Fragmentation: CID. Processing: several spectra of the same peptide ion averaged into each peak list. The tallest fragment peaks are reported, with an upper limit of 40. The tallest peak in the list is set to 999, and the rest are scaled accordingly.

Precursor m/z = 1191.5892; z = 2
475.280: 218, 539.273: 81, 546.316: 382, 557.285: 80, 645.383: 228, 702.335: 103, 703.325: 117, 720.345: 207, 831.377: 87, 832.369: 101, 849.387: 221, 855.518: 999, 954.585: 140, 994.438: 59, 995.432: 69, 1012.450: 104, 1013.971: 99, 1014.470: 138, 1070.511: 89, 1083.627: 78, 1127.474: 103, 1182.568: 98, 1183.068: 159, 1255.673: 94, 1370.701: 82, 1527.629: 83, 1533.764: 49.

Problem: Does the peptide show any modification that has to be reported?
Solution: No reportable modification.

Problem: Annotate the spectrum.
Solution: 475.28 y5 | 546.32 y6 +A | 645.38 y7 +V | 855.52 y9 +PI | 954.59 y10 +V | 1083.63 y11 +E | 1255.67 y13 +GD | 1370.70 y14 +D | 1533.76 y15 +Y | 1013.97 y19++ | 1070.51 y20++ +L | 557.29 b5 | 720.35 b6 +Y | 849.39 b7 +E | 1012.45 b8 +Y | 1127.47 b9 +D | 1527.63 b13 | 539.27 b5-H2O | 702.34 b6-H2O | 703.33 b6-NH3 | 831.38 b7-H2O | 994.44 b8-H2O | 995.43 b8-NH3 | 1182.57 p-H2O++ | 1183.07 p-NH3++ | 1014.47 y19++ 13C

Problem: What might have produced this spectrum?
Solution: ELLSNYEYDGDEVPIVAGSALK
Match probability: 99%
Other contenders: none